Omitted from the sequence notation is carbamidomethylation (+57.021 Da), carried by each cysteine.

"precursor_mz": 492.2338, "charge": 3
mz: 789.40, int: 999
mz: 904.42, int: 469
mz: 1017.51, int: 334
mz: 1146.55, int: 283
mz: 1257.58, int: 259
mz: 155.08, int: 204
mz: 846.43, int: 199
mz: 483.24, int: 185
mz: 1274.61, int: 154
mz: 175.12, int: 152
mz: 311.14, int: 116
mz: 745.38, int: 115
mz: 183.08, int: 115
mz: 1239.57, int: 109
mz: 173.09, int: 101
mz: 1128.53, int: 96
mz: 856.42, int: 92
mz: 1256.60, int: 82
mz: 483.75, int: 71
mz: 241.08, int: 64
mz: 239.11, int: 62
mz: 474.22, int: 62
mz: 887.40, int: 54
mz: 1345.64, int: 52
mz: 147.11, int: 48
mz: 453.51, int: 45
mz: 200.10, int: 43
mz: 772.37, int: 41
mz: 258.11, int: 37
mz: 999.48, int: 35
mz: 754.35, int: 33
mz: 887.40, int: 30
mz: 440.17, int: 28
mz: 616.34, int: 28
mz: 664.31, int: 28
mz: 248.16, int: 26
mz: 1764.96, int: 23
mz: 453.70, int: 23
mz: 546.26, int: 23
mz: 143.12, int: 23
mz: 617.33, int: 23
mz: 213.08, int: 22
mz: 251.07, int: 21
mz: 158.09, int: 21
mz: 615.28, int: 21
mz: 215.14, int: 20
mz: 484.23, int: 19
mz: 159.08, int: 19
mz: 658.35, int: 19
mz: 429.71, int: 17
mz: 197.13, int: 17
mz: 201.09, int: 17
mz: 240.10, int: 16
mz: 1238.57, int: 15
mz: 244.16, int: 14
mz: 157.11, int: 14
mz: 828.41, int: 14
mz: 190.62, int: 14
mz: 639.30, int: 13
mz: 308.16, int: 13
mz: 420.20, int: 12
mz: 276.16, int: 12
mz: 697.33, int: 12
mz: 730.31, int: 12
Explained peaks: 175.12 is y(1) +R, 546.26 is y(4) +NQE, 789.40 is y(6) +SR, 904.42 is y(7) +N[Deamidated], 1017.51 is y(8) +L, 1146.55 is y(9) +E, 1274.61 is y(10) +Q, 1345.64 is y(11) +A, 201.09 is b(2) +EA, 157.11 is y(1)-H2O, 158.09 is y(1)-NH3, 772.37 is y(6)-NH3, 887.40 is y(7)-NH3, 1128.53 is y(9)-H2O, 1256.60 is y(10)-H2O, 1257.58 is y(10)-NH3, 183.08 is b(2)-H2O, 311.14 is b(3)-H2O, 440.17 is b(4)-H2O, 173.09 is a(2), 200.10 is internal-AQ, 240.10 is internal-QE-H2O, 258.11 is internal-QE
Interpretation: EAQELN[Deamidated]SRNQER - 0.99
Mods: deamidation on N6
Theoretical neutral mass: 1473.6808 Da
Intensity explained: 66%
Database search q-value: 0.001
Taxon: Homo sapiens
Stretches of unproven order: S7-R8, N9-E11

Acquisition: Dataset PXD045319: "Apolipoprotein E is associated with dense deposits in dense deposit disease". Taxonomy: Homo sapiens. Recorded for this sample: material: laser-microdissected glomeruli (FFPE kidney biopsy); clinical group: C3 glomerulonephritis. Peptides were produced with trypsin as the protease.